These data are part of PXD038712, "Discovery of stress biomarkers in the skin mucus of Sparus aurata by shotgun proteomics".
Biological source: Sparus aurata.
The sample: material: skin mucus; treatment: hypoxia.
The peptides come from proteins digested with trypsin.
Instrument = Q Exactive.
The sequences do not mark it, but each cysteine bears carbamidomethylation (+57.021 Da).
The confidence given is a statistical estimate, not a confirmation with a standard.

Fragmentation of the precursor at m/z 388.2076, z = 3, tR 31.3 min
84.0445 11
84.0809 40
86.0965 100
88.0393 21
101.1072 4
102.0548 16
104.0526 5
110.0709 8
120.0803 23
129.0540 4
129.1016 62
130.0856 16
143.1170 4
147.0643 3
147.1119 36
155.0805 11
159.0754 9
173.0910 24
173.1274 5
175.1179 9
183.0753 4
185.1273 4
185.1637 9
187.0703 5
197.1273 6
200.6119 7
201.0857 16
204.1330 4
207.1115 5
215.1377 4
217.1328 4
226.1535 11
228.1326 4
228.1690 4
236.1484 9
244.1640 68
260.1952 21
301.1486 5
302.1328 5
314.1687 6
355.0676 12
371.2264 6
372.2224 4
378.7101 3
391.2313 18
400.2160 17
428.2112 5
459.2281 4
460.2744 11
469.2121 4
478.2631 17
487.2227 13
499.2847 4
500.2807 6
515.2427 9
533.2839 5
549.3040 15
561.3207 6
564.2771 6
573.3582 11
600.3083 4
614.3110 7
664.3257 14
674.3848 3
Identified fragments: {"y1 +K": 147.1119, "y2 +P": 244.1640, "y3 +F": 391.2313, "y4 +S": 478.2631, "y5 +A": 549.3040, "y6 +D": 664.3257, "b2 +VK": 228.1690, "b4 +GD": 400.2160, "b4^2": 200.6119, "b5 +V": 499.2847, "b6 +D": 614.3110, "y1-18": 129.1016, "y1-17": 130.0856, "y2-18": 226.1535, "a4": 372.2224, "internal KGD": 301.1486, "immonium K-17": 84.0809, "immonium D": 88.0393, "immonium K": 101.1072, "immonium F": 120.0803}
Top candidate: VKGDVDASFPK (prob. 99%)
Modified residues: none
Formula: C52H83N13O17
Explained intensity: 48%
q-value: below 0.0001
Species: Sparus aurata
Residues whose order the peaks leave open: V1-K2, G3-D4
Apparently also in the isolation window: NRESLTAEIK, charge 3, m/z 387.55; its peaks: y2 260.1952, y4 460.2744, b4 487.2227, y5 561.3207, b5 600.3083